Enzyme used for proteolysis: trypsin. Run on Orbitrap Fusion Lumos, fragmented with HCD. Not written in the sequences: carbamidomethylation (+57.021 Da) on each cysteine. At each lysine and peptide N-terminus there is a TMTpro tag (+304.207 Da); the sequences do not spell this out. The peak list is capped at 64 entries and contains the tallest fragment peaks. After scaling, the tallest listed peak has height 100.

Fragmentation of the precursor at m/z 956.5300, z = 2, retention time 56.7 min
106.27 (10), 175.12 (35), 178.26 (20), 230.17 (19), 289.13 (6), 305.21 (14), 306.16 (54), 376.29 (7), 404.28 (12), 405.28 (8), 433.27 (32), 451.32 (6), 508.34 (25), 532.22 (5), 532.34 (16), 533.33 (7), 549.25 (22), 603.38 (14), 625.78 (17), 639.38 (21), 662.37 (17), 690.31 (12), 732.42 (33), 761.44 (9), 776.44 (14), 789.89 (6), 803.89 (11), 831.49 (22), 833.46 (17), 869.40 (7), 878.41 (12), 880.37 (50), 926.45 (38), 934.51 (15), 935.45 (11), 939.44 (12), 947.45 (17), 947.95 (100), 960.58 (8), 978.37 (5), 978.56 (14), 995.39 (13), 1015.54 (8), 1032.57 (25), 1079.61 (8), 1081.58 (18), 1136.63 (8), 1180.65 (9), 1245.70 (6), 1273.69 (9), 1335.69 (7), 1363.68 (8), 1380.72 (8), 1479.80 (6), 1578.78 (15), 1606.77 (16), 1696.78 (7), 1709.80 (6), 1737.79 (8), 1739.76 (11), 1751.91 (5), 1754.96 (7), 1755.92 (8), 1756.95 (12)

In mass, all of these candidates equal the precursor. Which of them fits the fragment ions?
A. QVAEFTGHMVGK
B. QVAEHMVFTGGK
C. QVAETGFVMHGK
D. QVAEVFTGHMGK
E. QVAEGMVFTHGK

D, QVAEVFTGHMGK. b and y ions that find a matching peak: 9 for A, 9 for B, 13 for C, 19 for D and 9 for E.

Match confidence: fairly high, 90%
Peak assignments:
mz,ion
305.21,intact tag
405.28,a1
433.27,b1
451.32,y1
508.34,y2
532.34,b2
603.38,b3
639.38,y3
732.42,b4
776.44,y4
831.49,b5
833.46,y5
934.51,y6
978.56,b6
1079.61,b7
1081.58,y7
1136.63,b8
1180.65,y8
1245.70,a9
1273.69,b9
1380.72,y10
1479.80,y11